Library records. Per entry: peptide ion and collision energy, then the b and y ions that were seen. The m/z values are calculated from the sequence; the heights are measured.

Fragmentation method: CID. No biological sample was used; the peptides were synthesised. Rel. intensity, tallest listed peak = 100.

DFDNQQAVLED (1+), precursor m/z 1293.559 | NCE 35
492.173 [1%] b4; 546.277 [1%] y5;
620.231 [4%] b5; 674.336 [6%] y6;
748.290 [11%] b6; 802.394 [21%] y7;
819.327 [15%] b7; 916.437 [6%] y8;
918.395 [73%] b8; 1031.479 [66%] b9;
1160.522 [100%] b10

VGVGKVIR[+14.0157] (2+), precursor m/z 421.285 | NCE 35
157.097 [5%] b2; 189.135 [8%] y1;
256.166 [5%] b3; 265.195 [2%] y4^2;
293.705 [18%] y5^2; 302.219 [11%] y2;
313.187 [4%] b4; 343.240 [56%] y6^2;
371.750 [100%] y7^2; 401.287 [32%] y3;
441.282 [4%] b5; 529.382 [15%] y4;
540.350 [5%] b6; 586.404 [67%] y5;
653.434 [6%] b7; 685.472 [7%] y6;
742.493 [5%] y7

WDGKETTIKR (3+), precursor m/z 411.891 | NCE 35
175.119 [11%] y1; 208.653 [4%] y3^2;
259.176 [7%] y4^2; 302.114 [17%] b2;
303.214 [17%] y2; 309.700 [76%] y5^2;
359.135 [9%] b3; 374.222 [11%] y6^2;
416.298 [11%] y3; 438.269 [4%] y7^2;
466.780 [100%] y8^2; 487.230 [2%] b4;
517.346 [9%] y4; 524.293 [78%] y9^2;
530.277 [52%] b9^2; 616.273 [11%] b5;
618.393 [11%] y5; 747.436 [7%] y6

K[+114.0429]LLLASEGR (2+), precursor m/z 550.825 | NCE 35
232.140 [10%] y2; 356.229 [27%] b2;
361.183 [5%] y3; 448.215 [29%] y4;
469.313 [49%] b3; 519.252 [53%] y5;
582.397 [26%] b4; 632.336 [70%] y6;
653.434 [17%] b5; 740.466 [3%] b6;
745.420 [100%] y7; 858.504 [7%] y8;
869.509 [7%] b7

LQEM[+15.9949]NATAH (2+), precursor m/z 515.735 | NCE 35
156.077 [4%] y1; 227.114 [10%] y2;
242.150 [26%] b2; 328.162 [8%] y3;
371.193 [10%] b3; 395.163 [3%] y7^2;
399.199 [4%] y4; 459.193 [13%] y8^2;
632.271 [2%] b5; 660.277 [13%] y6;
703.308 [6%] b6; 789.320 [100%] y7;
875.393 [5%] b8

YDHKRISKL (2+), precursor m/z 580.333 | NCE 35
260.197 [2%] y2; 416.156 [5%] b3;
441.288 [100%] y7^2; 450.738 [1%] b7^2;
460.313 [2%] y4; 498.801 [3%] y8^2;
514.785 [45%] b8^2; 544.251 [2%] b4;
616.414 [9%] y5; 700.353 [2%] b5;
744.509 [9%] y6; 813.437 [2%] b6;
900.469 [1%] b7